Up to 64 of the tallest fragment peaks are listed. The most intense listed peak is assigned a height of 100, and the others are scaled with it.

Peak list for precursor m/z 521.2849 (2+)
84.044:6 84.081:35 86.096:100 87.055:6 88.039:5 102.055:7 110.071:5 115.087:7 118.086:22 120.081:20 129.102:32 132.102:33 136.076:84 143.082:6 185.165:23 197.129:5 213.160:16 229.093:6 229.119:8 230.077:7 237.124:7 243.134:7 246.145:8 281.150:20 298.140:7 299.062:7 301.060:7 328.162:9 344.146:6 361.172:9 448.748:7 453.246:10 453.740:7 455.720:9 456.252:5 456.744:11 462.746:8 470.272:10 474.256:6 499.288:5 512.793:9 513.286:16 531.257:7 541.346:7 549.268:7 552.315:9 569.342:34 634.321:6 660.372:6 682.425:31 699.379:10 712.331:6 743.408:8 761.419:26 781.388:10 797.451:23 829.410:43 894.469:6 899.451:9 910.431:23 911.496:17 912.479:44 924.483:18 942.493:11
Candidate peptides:
#1 VLKDGFTYV (confidence 0.99)
Modified residues: none | Formula: C50H76N10O14 | Theoretical neutral mass: 1040.5542 Da | Mass error: +1.0 ppm | Explained intensity: 46% | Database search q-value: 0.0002 | Protein match: N-alpha-acetyltransferase 60 (NAA60, Q9H7X0) | Protein positions: 170-178 | Protein's organism: Homo sapiens | Neutral mass: 1040.555 Da | Residues the ladder does not order: K3-F6
Matched peaks:
118.086: y1
281.150: y2
829.410: y7
942.493: y8
213.160: b2
660.372: b6
761.419: b7
924.483: b8
462.746: b8++
743.408: b7-H2O
453.740: b8-H2O++
185.165: a2
84.081: imm. K-NH3
86.096: imm. L/I
88.039: imm. D
120.081: imm. F
136.076: imm. Y
Apparently also in the isolation window: KINNVIDNL/2 at m/z 521.80, with y1 132.102, y2 246.145, y3 361.172, b4 470.272, y4 474.256, b5 569.342, b6 682.425, b7 797.451, b8 911.496

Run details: The sample is from Homo sapiens. Experimental condition: run type: fraction series; strain: SK-N-MC expressing HLA-A*02:01; material: cells; health: Ewing sarcoma; treatment: interferon gamma; dose: 100 IU/mL; time: 24 h; extract: HLA class I peptides (bb7.2 immunoprecipitation); fraction: 1. The spectra come from peptides that were not subjected to protease digestion. Fragmentation by HCD; spectra measured on Orbitrap Fusion.